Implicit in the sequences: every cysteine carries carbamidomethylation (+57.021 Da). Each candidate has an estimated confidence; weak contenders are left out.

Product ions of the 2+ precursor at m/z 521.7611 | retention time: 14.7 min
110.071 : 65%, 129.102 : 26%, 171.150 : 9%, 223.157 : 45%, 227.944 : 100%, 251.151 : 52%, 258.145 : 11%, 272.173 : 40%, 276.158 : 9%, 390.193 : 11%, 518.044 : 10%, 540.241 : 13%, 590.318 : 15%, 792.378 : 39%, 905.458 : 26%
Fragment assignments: [(276.158, "y(2) +EK"), (390.193, "y(3) +N"), (590.318, "y(5) +SI"), (792.378, "y(7) +SD"), (905.458, "y(8) +L"), (251.151, "b(2) +HL"), (540.241, "b(5) +SDS"), (129.102, "y(1)-H2O"), (258.145, "y(2)-H2O"), (223.157, "a(2)"), (110.071, "immonium H")]
ID: HLSDSINEK
Estimated probability: 99%
Alternative assignments: -
Modifications: none | Calculated monoisotopic mass: 1041.5091 Da | Observed mass: 1041.508 Da | Order taken from the database: S3-D4, E8-K9

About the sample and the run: Species listed for the study: Mus musculus and Heterocephalus glaber. Recorded for this sample: extract: in-gel tryptic digest. Digested with trypsin. Instrument: Orbitrap Exploris 480; fragmentation: HCD.